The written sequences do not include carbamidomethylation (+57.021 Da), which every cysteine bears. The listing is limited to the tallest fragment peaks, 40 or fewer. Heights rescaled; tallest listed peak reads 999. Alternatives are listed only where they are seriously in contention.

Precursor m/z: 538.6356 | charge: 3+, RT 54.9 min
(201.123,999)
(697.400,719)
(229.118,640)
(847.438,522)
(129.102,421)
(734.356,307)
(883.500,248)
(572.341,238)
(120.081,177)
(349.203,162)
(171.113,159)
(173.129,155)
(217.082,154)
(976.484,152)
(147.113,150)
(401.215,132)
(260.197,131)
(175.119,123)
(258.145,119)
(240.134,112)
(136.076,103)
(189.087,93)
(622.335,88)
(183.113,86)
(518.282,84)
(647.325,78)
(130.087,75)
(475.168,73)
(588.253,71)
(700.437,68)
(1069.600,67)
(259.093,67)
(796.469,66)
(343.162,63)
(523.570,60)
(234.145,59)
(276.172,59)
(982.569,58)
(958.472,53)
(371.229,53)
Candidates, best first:
* IGSLSSSVSVPAKPER [0.99]
Modifications: none; Molecular formula: C69H120N20O24; Calculated monoisotopic mass: 1612.8784 Da; Mass error: +4.0 ppm; Share of listed intensity explained: 29%; Backbone bonds with an ion: 10 of 15; Measured neutral mass: 1612.885 Da; Residues whose order the peaks leave open: I1-G2, P11-K13, P14-E15
Assignments:
(201.123,999) [unknown]
(697.400,719) [y6]
(229.118,640) [unknown]
(847.438,522) [unknown]
(129.102,421) [unknown]
(734.356,307) [unknown]
(883.500,248) [y8]
(572.341,238) [unknown]
(120.081,177) [unknown]
(349.203,162) [y6^2]
(171.113,159) [b2]
(173.129,155) [unknown]
(217.082,154) [unknown]
(976.484,152) [unknown]
(147.113,150) [unknown]
(401.215,132) [y3]
(260.197,131) [unknown]
(175.119,123) [y1]
(258.145,119) [b3]
(240.134,112) [b3-H2O]
(136.076,103) [unknown]
(189.087,93) [unknown]
(622.335,88) [y12^2]
(183.113,86) [unknown]
(518.282,84) [unknown]
(647.325,78) [unknown]
(130.087,75) [unknown]
(475.168,73) [unknown]
(588.253,71) [unknown]
(700.437,68) [unknown]
(1069.600,67) [y10]
(259.093,67) [unknown]
(796.469,66) [y7]
(343.162,63) [unknown]
(523.570,60) [unknown]
(234.145,59) [unknown]
(276.172,59) [unknown]
(982.569,58) [y9]
(958.472,53) [unknown]
(371.229,53) [b4]

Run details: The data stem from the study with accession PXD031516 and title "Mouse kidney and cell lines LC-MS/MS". Sample organism: Mus musculus. Conditions of this sample: genotype: wild type. Protein digestion was performed with trypsin. Precursors were fragmented using HCD.